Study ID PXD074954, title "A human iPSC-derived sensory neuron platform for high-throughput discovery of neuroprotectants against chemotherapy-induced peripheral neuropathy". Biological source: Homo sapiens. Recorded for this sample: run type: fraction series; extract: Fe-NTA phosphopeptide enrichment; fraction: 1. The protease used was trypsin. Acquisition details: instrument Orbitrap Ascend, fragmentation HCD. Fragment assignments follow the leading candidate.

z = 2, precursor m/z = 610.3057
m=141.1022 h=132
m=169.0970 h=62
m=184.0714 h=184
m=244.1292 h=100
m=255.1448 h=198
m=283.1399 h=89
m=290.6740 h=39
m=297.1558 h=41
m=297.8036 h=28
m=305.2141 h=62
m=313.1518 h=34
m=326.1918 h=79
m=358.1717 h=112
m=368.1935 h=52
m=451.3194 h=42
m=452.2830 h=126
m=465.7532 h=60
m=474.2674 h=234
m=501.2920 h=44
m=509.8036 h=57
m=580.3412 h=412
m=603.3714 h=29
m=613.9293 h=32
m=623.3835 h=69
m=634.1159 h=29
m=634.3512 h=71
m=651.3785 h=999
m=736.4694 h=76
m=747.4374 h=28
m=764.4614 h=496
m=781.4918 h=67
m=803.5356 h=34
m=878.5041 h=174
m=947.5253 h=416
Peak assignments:
b1 +(tmtpro)-F 452.2830
b2 +Q 580.3412
b3 +A 651.3785
b4 +L 764.4614
b5 +N 878.5041
y3-H3PO4 244.1292
y4-H3PO4 358.1717
b3-NH3 634.3512
b4-NH3 747.4374
b6-H3PO4 947.5253
a3 623.3835
a4 736.4694
cleaved tag 305.2141
Candidates, best first: {"(tmtpro)-FQALNS(ph)VG": "99%"}
Modifications: a TMTpro tag on the N-terminus and phosphorylation on S6
Precursor error: -0.2 ppm
Matched intensity: 67%
Bonds covered: 5 of 7
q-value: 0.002
Measured neutral mass: 1218.597 Da